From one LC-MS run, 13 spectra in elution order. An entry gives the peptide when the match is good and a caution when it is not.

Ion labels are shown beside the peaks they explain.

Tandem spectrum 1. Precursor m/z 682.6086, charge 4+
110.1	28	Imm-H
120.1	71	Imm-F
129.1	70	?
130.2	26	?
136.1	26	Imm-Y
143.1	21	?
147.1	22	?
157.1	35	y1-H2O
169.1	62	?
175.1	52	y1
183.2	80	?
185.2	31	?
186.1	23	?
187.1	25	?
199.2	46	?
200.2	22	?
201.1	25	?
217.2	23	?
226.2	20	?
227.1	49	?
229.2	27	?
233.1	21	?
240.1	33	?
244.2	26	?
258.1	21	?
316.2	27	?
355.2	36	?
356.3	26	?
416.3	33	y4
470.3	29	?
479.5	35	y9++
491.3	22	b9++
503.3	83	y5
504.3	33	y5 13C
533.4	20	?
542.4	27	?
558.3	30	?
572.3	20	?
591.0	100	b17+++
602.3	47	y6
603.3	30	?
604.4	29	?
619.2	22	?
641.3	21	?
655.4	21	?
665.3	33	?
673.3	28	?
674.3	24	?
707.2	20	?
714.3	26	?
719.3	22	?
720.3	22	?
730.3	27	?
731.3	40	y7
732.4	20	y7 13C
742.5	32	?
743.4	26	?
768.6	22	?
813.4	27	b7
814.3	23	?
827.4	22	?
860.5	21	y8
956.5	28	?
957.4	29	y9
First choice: LKEYHAAPALQGFGISSPEQ[Deamidated]VSAAVR
Conf.: favoured, 80%
Other candidates: LKEYHAAPALQ[Deamidated]GFGISSPEQVSAAVR (outside chance, 15%)
The doubt is over which residue is modified.

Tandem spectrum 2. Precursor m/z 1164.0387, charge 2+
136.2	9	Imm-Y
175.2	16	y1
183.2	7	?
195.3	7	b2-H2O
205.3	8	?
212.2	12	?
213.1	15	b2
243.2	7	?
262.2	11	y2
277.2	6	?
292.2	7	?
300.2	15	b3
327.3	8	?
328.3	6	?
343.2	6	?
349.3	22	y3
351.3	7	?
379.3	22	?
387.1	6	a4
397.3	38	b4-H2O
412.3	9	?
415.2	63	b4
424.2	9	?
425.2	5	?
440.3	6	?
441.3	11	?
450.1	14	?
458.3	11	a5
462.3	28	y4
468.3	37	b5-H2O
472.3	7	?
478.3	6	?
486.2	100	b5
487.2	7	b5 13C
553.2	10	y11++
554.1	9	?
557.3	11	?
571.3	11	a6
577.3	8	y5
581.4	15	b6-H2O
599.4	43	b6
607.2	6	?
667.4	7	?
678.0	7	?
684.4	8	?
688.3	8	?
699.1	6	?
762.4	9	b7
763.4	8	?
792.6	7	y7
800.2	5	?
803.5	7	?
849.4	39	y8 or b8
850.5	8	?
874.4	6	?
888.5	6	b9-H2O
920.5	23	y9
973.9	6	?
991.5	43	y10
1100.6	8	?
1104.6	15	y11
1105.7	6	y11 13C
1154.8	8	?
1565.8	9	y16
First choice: [Delta:H(2)C(2)]-EGSDAIYSGTSEIAAGNTDLSSR
Conf.: probable, 90%
Other candidates: none
Precursor mass error: +2.9 ppm; Bond coverage: 15 of 22; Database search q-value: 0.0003; Stretches of unproven order: E1-G2, S8-E12, A15-G16, N17-T18

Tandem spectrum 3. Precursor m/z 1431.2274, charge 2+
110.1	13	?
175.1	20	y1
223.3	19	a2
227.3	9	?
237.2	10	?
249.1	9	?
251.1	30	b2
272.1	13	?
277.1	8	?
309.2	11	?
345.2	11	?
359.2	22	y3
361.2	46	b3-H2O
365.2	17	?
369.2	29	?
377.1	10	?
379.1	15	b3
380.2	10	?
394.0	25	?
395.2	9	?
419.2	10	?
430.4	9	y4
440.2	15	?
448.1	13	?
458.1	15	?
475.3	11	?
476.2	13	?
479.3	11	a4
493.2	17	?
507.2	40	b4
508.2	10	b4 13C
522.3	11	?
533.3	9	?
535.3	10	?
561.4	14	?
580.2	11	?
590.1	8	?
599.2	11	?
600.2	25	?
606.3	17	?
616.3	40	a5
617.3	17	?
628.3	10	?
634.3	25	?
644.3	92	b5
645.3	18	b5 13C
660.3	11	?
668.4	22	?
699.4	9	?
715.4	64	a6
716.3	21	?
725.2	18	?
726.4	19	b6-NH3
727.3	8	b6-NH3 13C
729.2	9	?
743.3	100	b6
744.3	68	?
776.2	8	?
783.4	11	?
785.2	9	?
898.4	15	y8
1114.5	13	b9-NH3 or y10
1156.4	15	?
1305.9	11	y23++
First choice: HLQQHVPQYDSGQEVSENQLLAALR picked at isotope +1
Conf.: probable, 90%
Other candidates: none
Bond coverage: 9 of 24; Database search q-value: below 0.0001; Stretches of unproven order: H1-L2, P7-E17, N18-L21, A23-L24

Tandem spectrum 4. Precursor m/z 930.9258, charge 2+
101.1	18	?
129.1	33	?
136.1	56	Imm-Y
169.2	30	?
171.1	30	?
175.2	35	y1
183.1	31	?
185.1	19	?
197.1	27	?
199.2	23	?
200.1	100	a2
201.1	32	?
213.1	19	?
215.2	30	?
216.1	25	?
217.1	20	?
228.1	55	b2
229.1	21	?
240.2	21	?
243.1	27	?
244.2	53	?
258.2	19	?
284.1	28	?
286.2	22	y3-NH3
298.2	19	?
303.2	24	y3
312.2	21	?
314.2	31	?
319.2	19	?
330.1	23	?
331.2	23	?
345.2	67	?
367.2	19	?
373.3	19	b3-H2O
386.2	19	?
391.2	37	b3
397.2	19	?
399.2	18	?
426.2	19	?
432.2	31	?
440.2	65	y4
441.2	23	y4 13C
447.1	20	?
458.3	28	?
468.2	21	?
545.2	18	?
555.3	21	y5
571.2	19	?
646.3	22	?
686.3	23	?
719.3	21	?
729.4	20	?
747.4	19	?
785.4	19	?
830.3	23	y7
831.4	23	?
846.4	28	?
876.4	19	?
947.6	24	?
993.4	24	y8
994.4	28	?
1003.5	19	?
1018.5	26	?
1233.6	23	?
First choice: NLYSELM[Oxidation]YFQDHAGR picked at isotope +1
Conf.: secure, 99%
Other candidates: none
Bond coverage: 8 of 14; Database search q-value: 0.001; Protein: Uncharacterized protein (SPN3US_0119, G5DEL2); Stretches of unproven order: N1-L2, S4-M7, F9-Q10, A13-G14

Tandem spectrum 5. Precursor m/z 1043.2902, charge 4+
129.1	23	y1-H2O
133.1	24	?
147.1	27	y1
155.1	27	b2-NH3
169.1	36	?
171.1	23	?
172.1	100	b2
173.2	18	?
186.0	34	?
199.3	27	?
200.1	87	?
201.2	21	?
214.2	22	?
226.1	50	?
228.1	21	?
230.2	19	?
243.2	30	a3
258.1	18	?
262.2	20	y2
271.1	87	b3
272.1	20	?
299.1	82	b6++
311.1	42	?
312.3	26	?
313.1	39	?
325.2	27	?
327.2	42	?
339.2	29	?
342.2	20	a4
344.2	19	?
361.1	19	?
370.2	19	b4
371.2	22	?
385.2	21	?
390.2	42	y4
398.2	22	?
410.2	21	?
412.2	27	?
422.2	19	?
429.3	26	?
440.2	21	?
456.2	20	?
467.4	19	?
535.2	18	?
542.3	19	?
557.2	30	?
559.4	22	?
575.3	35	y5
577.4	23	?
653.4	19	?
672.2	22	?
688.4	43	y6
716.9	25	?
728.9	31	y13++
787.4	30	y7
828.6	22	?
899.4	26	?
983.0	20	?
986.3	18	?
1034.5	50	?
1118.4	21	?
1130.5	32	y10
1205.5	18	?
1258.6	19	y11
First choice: GNVVNLSLGFSHPVDHQLPAGITAEC[Carbamidomethyl]PTQTEIVLK[Carbamidomethyl]GADK
Conf.: uncertain, 40%
Other candidates: none

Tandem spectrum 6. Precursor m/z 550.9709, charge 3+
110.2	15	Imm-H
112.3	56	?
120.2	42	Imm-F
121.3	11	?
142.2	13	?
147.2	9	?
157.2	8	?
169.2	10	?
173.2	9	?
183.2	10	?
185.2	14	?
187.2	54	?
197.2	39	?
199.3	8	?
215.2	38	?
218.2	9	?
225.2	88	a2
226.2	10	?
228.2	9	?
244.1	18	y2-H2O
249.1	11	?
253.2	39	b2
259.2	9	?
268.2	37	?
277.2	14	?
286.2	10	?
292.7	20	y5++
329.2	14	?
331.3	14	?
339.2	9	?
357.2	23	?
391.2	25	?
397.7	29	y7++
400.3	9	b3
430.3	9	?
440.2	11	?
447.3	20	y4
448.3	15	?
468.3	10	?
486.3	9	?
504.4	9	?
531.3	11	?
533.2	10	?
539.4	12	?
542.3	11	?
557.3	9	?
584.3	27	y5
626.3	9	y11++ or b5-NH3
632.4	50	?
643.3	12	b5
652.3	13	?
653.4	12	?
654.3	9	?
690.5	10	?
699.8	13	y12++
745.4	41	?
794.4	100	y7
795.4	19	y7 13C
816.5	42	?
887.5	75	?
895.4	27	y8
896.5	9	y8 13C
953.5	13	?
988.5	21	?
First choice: [Delta:H(2)C(2)]-ILFENLTPLHANSR
Conf.: probable, 85%
Other candidates: none
Precursor mass error: +1.2 ppm; Bond coverage: 7 of 13; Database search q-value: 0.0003; Stretches of unproven order: I1-L2, E4-N5, P8-L9, A11-R14

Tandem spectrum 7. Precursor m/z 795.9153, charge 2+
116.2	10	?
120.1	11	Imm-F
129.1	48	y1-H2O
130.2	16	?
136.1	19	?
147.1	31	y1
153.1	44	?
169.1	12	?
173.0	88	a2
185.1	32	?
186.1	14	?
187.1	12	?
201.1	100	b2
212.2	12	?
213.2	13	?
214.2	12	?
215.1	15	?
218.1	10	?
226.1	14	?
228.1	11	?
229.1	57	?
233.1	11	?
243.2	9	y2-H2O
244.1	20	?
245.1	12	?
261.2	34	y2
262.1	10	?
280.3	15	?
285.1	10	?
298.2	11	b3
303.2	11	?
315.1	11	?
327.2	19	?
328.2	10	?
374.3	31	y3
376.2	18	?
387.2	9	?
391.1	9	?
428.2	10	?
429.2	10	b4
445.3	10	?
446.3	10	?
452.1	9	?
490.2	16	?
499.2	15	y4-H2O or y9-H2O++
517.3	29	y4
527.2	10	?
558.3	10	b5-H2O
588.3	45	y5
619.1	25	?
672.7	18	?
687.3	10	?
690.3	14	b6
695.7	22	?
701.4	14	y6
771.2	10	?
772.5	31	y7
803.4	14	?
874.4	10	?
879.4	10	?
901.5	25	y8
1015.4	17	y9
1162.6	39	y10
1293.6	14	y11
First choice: TVPMFNEALAE[Methyl]LNK
Conf.: probable, 90%
Other candidates: none
Precursor mass error: +2.3 ppm; Bond coverage: 12 of 13; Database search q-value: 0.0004; Stretches of unproven order: T1-V2

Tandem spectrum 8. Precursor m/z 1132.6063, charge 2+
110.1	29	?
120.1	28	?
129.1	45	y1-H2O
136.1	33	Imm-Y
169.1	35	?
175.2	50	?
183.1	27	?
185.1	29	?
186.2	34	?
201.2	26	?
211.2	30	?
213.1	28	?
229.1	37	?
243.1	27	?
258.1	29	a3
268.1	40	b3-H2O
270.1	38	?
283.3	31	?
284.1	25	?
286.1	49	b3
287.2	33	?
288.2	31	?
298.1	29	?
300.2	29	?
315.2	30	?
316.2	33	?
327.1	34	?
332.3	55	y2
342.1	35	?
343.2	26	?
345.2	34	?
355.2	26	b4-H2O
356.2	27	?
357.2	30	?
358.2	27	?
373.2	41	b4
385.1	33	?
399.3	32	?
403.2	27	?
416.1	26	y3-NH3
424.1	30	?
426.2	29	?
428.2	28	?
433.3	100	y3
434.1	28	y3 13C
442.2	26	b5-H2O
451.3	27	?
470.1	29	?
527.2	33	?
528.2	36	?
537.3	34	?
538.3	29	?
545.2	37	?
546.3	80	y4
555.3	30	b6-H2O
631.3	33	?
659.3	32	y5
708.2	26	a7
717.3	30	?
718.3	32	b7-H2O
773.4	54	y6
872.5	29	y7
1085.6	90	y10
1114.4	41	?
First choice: GPMSSLYGSDALGGVVNIITK[Carbamidomethyl]K
Conf.: uncertain, 40%
Other candidates: none

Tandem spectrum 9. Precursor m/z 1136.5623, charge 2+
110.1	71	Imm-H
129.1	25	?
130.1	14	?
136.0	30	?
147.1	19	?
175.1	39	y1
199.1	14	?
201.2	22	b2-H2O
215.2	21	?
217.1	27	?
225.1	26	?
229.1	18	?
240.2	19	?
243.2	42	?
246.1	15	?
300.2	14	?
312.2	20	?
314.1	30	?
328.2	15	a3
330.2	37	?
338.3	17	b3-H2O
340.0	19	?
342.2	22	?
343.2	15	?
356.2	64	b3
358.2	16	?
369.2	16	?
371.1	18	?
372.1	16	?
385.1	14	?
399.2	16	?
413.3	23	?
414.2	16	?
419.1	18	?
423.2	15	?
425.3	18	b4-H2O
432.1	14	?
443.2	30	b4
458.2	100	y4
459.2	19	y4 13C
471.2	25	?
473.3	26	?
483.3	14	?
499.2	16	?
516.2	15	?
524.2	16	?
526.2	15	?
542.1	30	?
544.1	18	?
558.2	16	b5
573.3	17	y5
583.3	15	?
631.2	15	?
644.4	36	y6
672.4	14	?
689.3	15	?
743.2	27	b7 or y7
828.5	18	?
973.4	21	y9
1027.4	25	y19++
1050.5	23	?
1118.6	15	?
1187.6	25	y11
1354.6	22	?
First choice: FAHSN[Deamidated]GQLNDTLTEVADGLLR
Conf.: probable, 90%
Other candidates: none
Precursor mass error: -1.4 ppm; Bond coverage: 10 of 20; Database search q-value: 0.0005; Stretches of unproven order: F1-A2, G6-D10, T11-L12, T13-V15, G18-L20

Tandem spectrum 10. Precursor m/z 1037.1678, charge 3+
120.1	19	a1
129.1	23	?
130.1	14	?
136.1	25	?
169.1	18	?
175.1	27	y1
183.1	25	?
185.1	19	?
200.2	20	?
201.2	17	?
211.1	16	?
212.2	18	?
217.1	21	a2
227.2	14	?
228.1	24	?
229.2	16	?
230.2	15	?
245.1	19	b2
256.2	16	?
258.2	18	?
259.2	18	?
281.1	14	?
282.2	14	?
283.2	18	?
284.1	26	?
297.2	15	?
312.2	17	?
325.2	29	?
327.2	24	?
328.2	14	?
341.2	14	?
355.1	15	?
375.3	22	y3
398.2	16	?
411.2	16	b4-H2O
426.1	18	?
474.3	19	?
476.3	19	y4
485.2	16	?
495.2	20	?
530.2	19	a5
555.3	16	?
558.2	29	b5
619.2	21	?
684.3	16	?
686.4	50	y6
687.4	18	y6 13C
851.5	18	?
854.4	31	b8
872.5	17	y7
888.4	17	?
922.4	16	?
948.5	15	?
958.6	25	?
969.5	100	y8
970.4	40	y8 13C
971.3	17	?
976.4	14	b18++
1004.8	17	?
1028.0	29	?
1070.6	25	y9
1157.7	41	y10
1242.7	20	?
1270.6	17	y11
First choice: M[Oxidation]PPSEPAQEEEESGPLNLSTPWPITLSR picked at isotope +1
Conf.: probable, 90%
Other candidates: none
Bond coverage: 12 of 27; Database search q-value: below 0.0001; Stretches of unproven order: M1-P2, P3-E5, P6-Q8, E9-N17, P23-I24, L26-S27

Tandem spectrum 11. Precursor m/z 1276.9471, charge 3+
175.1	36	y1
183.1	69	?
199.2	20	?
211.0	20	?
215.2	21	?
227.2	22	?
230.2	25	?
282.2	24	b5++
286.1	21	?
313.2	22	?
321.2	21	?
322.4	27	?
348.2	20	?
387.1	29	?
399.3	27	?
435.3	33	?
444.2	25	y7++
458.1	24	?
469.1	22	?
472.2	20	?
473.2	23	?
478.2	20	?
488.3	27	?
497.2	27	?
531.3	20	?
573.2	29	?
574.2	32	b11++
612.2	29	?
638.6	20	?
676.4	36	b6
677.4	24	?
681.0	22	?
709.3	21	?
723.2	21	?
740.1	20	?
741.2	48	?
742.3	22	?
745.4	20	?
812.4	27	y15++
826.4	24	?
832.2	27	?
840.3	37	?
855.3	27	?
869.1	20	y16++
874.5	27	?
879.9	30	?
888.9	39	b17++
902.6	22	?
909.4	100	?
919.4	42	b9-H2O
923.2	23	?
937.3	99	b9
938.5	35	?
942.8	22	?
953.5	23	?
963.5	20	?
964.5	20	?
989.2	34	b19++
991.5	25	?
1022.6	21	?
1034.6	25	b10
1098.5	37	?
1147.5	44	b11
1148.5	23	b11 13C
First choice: GRYEGIGGFPIGTQEDVLSLISGGFDSSVSSYMLMR picked at isotope +3
Conf.: uncertain, 45%
Other candidates: GRYEGIGGFPIGTQ[Deamidated]EDVLSLISGGFDSSVSSYMLMR picked at isotope +2 (outside chance, 15%)
Deamidation and a 13C precursor both add about 1 Da.

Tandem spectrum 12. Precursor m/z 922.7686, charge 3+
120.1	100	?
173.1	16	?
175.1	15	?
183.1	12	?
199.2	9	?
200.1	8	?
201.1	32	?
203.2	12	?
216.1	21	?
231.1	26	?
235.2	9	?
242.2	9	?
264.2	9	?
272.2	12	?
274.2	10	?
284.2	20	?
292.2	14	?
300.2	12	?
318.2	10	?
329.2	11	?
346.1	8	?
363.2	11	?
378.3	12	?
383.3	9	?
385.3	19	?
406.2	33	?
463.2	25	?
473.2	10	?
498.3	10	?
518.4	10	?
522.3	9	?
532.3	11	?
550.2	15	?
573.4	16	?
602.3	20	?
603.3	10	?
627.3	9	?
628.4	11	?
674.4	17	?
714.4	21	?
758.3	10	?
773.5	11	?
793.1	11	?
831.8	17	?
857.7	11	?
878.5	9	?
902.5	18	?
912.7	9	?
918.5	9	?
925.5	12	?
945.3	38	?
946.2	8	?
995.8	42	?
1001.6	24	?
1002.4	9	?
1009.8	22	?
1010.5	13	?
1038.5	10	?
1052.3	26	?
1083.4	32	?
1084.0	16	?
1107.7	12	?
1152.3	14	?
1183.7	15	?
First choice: none found

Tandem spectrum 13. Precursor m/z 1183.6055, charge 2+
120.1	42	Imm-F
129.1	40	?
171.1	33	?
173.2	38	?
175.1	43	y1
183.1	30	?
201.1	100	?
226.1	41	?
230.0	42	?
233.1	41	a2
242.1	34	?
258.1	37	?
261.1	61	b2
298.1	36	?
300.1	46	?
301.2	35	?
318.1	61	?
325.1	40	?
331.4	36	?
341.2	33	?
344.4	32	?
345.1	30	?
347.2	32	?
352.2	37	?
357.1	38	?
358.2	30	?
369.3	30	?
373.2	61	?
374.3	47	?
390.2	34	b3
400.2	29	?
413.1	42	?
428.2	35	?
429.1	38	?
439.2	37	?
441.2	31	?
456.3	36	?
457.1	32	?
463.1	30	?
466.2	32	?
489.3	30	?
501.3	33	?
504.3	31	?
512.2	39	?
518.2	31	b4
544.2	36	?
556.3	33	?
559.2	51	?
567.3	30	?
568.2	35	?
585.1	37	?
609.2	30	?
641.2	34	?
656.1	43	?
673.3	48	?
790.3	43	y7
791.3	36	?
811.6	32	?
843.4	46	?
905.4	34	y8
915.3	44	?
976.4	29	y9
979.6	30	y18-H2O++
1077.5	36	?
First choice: IFEQPQFTVEAVADTLAGWSR picked at isotope +1
Conf.: favoured, 70%
Other candidates: none

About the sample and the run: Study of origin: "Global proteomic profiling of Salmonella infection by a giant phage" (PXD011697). In terms of species, the sample is from Salmonella phage SPN3US. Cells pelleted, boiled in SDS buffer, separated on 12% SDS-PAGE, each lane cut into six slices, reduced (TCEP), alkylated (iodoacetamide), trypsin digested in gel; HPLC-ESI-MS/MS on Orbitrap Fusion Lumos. Protease for the digest: trypsin. Mass spectrometer used: Orbitrap Fusion Lumos. The fragment scans are low resolution (about ±0.5 m/z).